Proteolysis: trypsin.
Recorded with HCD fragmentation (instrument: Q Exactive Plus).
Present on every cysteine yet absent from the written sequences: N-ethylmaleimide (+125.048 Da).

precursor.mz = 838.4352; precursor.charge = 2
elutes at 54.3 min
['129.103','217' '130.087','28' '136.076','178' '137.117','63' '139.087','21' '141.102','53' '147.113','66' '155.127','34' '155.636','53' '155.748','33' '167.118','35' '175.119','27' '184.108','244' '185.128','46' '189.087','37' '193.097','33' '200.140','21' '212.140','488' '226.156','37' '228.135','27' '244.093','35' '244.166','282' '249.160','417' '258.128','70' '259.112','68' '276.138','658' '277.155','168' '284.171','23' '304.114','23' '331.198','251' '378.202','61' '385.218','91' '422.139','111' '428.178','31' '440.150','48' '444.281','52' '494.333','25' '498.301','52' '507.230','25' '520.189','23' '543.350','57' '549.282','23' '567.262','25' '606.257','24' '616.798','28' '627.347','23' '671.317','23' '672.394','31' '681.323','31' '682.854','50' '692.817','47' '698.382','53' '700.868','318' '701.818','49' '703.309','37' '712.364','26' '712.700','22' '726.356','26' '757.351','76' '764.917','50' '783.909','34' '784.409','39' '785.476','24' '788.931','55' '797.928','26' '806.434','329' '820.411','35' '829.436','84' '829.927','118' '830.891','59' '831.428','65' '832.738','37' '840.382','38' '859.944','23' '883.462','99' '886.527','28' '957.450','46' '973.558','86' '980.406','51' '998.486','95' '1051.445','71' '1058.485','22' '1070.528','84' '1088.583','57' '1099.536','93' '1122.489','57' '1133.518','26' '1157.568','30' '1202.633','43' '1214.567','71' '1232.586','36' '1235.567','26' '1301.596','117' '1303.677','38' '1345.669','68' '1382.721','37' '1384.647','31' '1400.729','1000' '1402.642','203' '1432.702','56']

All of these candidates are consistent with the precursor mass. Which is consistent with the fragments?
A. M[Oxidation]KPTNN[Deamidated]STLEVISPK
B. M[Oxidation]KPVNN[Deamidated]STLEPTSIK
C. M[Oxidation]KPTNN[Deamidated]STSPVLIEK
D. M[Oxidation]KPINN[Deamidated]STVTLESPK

Answer A: M[Oxidation]KPTNN[Deamidated]STLEVISPK. b and y ions matched: 23 for A, 6 for B, 12 for C and 10 for D.

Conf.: 95%
Peak annotations:
y1	147.113
y2	244.166
y3	331.198
y4	444.281
y5	543.350
y6	672.394
y7	785.476
y8	886.527
y9	973.558
y10	1088.583
y11	1202.633
y12	1303.677
y13	1400.729
y13^2	700.868
y14^2	764.917
b2	276.138
b6	703.309
b10	1133.518
b10^2	567.262
b11	1232.586
b11^2	616.798
b12	1345.669
b13	1432.702
y1-18	129.103
y1-17	130.087
y2-18	226.156
y13-18	1382.721
b2-64	212.140
b2-18	258.128
b2-17	259.112
b11-18	1214.567
precursor-64^2	806.434
precursor-18^2	829.436
precursor-17^2	829.927
int(ST)	189.087
int(N[Deamidated]ST)	304.114
int(PTNN[Deamidated])	428.178